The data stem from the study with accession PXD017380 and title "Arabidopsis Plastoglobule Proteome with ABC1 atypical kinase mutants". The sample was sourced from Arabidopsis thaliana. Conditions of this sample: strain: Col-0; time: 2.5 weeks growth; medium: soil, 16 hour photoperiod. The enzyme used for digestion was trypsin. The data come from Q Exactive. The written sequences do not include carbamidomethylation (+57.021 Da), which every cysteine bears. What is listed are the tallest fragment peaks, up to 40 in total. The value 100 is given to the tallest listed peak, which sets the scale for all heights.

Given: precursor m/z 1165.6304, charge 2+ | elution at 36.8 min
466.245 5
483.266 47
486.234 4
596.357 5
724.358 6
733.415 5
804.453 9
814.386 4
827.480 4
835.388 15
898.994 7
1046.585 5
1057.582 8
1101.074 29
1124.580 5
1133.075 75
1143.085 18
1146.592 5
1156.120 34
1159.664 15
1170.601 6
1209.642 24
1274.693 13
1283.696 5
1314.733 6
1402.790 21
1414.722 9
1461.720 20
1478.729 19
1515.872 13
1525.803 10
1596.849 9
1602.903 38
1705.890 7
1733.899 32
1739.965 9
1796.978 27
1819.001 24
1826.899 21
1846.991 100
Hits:
1. TNFGIGHSIKDLLEAHIPPGGR via the M+1 peak 99%
Mods: none
Monoisotopic mass: 2328.2339 Da
Matched intensity: 63%
Bonds covered: 13 of 21
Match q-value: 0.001
Stretches of unproven order: T1-N2, F3-I5, L13-E14, P18-R22
Annotation: {"y5-17": 466.25, "y5": 483.27, "y6": 596.36, "y7": 733.42, "y8": 804.45, "b8": 814.39, "y17^2+": 898.99, "y10": 1046.59, "y20^2+": 1057.58, "precursor-18^2+": 1156.12, "y11": 1159.66, "b11": 1170.60, "y12": 1274.69, "b12": 1283.70, "y13": 1402.79, "y14": 1515.87, "b14": 1525.80, "b15": 1596.85, "y15": 1602.90, "b16": 1733.90, "y16": 1739.97, "y17": 1796.98, "a17": 1819.00, "b17": 1846.99}